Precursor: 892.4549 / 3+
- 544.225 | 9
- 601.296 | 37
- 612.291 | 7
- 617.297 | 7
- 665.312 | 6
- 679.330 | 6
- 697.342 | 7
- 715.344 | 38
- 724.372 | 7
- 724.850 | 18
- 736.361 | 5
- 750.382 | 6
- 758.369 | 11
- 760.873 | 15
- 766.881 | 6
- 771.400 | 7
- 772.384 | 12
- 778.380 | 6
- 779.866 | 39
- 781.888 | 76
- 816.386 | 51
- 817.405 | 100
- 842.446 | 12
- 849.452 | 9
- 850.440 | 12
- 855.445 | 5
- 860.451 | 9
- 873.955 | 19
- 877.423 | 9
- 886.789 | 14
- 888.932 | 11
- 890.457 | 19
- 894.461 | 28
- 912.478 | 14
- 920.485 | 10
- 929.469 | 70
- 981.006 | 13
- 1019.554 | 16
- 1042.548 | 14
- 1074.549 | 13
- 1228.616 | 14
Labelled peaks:
y5+: 601.296
y6+: 715.344
y7+: 816.386
y8+: 929.469
y9+: 1042.548
y11+: 1228.616
y13++: 771.400
b7+: 750.382
b8+: 849.452
b9+: 920.485
b10+: 1019.554
b13++: 724.372
b14++: 781.888
b15++: 817.405
b16++: 873.955
b18++: 981.006
precursor-NH3+++: 886.789
int. DEK(prop)D: 544.225
Peptide call: LAGIEEHVAVDEK(prop)DALLTNPEEAR, probability 85%; alternatively anything else, probability 15%
PTMs: propionylation on K13
Chemical formula: C115H187N31O42
Intensity explained: 65%
Cleavages seen: 12 of 23
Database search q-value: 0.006
Observed mass: 2674.343 Da

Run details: Proteolytic enzyme: trypsin.